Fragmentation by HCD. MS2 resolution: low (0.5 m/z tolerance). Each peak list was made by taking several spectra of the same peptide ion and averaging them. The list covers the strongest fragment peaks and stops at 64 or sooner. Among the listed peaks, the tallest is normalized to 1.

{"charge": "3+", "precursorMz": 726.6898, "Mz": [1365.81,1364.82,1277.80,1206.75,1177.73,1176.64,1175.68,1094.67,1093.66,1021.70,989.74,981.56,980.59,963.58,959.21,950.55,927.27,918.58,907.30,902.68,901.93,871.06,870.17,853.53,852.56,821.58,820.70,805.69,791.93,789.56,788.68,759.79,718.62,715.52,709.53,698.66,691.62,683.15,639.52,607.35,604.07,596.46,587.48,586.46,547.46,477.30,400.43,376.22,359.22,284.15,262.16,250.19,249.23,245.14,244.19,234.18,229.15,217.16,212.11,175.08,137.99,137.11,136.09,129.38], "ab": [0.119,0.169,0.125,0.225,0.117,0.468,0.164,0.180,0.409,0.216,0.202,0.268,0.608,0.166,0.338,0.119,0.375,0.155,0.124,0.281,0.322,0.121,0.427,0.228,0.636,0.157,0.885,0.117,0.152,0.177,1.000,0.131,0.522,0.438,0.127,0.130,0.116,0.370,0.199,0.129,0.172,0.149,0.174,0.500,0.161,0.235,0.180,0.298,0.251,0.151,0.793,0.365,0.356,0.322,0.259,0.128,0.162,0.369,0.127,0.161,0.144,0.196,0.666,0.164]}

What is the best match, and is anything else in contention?
FNNYGM(ox)ASALIQHEWRPK [confident]

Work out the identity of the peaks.
244.19	y2+ +PK
400.43	y3+ +R
586.46	y4+ +W
715.52	y5+ +E
852.56	y6+ +H
980.59	y7+ +Q
1093.66	y8+ +I
1206.75	y9+ +L
604.07	y9++
1277.80	y10+ +A
639.52	y10++
1364.82	y11+ +S
683.15	y11++
718.62	y12++ +A
791.93	y13++ +M(ox)
820.70	y14++ +G
901.93	y15++ +Y
959.21	y16++ +N
262.16	b2+ +FN
376.22	b3+ +N
596.46	b5+ +YG
963.58	y7-NH3+
709.53	y12-H2O++
245.14	b2-NH3+
359.22	b3-NH3+
234.18	a2+
547.46	y8++ or y14+++
136.09	imm Y
587.48	y4+ 13C
853.53	y6+ 13C
981.56	y7+ 13C
1094.67	y8+ 13C
1365.81	y11+ 13C

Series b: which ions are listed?
b2, b3 and b5.

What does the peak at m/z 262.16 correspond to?
m/z 262.16 = b2+; the first 2 residues (FN), charge 1+.